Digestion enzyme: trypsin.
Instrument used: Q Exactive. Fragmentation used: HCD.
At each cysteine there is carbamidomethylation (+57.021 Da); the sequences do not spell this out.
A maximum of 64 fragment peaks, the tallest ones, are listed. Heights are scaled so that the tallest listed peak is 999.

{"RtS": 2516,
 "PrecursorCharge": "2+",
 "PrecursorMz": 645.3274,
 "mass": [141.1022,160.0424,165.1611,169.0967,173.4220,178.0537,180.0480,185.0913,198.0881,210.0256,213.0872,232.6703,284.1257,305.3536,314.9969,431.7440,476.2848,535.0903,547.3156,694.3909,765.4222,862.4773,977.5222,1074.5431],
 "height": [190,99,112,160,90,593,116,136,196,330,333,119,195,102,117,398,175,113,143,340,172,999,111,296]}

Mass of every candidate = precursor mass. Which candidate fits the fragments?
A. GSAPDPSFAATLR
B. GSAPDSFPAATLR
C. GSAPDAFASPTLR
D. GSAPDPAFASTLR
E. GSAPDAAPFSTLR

D, namely GSAPDPAFASTLR.

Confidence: 99%
Interpreted peaks:
y(4) 476.2848
y(5) 547.3156
y(6) 694.3909
y(7) 765.4222
y(8) 862.4773
y(8)^2+ 431.7440
y(9) 977.5222
y(10) 1074.5431
b(3)-H2O 198.0881
int. AP-CO 141.1022
int. AP 169.0967
int. PD-CO 185.0913
int. PD 213.0872
int. APD 284.1257